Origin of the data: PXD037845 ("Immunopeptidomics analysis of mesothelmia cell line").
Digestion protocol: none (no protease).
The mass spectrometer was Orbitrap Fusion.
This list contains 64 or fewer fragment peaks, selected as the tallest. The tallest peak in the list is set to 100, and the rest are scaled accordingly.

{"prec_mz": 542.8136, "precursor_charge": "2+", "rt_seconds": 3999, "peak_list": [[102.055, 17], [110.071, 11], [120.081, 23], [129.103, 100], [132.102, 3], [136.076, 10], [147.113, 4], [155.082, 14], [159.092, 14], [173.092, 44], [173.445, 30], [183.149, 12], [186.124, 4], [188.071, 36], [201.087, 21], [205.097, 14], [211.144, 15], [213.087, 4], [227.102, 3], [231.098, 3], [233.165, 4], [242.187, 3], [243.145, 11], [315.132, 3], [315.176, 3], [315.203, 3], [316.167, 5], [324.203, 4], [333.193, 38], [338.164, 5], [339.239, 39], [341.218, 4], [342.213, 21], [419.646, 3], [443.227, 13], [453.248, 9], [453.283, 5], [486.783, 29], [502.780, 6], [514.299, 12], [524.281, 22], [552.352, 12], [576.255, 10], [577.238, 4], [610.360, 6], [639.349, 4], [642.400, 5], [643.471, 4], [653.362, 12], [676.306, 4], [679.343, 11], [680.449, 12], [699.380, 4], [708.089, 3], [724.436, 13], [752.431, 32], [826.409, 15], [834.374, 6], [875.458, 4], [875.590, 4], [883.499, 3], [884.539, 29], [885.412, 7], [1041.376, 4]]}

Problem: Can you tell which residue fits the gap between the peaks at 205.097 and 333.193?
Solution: The gap amounts to 128.096; the matching residue is lysine (K) at residue mass 128.095.

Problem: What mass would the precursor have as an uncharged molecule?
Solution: 1083.613 Da, the result of (m/z minus 1.00728) times 2.

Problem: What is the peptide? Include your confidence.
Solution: AEGGKVPIKW (prob. 99%)

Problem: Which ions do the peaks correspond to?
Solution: 102.06 = immonium E, 159.09 = immonium W, 173.09 = a2, 201.09 = b2, 205.10 = y1, 243.15 = int GGK, 315.13 = b4, 316.17 = y2-NH3, 333.19 = y2, 339.24 = int PIK, 342.21 = int GGKV, 443.23 = b5, 524.28 = b6-H2O, 639.35 = b7, 642.40 = y5, 724.44 = a8, 752.43 = b8, 884.54 = y8

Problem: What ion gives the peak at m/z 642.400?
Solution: m/z 642.400 is identified as y5, representing the last 5 residues (VPIKW), charge 1+.

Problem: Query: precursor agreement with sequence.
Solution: The calculated m/z equals 542.8111; accordingly, the error equals +4.6 ppm.

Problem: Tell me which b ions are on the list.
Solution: b2, b4, b5, b7 and b8.

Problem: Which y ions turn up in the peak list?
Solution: y1, y2, y5 and y8.